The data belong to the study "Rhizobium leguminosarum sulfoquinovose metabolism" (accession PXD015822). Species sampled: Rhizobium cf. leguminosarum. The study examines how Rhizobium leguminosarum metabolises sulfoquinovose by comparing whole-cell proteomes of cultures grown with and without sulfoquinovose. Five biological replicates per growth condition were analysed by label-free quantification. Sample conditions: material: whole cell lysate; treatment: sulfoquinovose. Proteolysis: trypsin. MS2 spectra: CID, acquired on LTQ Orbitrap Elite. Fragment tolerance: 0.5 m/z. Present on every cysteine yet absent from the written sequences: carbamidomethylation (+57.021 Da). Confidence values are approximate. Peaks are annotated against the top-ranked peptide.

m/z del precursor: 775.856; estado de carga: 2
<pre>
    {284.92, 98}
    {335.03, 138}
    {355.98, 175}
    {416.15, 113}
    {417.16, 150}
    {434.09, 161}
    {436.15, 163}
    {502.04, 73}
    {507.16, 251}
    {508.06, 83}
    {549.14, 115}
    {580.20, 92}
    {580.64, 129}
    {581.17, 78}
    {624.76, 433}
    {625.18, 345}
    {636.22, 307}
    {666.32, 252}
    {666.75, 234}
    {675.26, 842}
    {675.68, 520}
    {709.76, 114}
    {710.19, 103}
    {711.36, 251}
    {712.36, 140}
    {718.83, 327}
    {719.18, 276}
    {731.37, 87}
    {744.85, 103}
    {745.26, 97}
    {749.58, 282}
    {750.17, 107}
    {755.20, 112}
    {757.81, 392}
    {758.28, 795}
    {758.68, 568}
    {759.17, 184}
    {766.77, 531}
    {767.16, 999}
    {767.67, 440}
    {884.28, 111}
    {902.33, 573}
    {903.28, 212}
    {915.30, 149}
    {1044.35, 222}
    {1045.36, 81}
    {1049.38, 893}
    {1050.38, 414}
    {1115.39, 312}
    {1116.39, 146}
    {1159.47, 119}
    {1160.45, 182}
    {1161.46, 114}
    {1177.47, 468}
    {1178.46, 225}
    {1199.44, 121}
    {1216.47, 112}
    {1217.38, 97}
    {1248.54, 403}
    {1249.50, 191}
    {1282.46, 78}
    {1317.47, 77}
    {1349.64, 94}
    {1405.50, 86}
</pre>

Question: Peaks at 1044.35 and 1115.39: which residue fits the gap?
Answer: Difference 71.04, in line with alanine (A) (residue mass 71.04).

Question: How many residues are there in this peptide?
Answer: Peptide length = 14 residues.

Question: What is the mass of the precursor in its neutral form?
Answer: 1549.697 Da, i.e. (m/z − 1.00728) × 2.

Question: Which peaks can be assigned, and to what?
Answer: y3 +TSK (335.03), y4 +T (436.15), y5 +A (507.16), y6 +E (636.22), y8 +EH (902.33), y9 +F (1049.38), y10 +Q (1177.47), y11 +A (1248.54), y11++ (624.76), y12 +T (1349.64), y12++ (675.26), y13++ +S (718.83), b5 (502.04), b8 +FEH (915.30), b9 +E (1044.35), b10 +A (1115.39), b11 +T (1216.47), b12 +T (1317.47), y10-H2O (1159.47), y10-NH3 (1160.45), b4-H2O (355.98), b11-NH3 (1199.44), p-H2O++ (767.16), y5 13C (508.06), y8 13C (903.28), b9 13C (1045.36), y9 13C (1050.38), b10 13C (1116.39), y10-NH3 13C (1161.46), y10 13C (1178.46), b11 13C (1217.38), y11 13C (1249.50)

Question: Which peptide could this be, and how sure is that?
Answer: {"NSTAQFEHEATTSK": 0.99}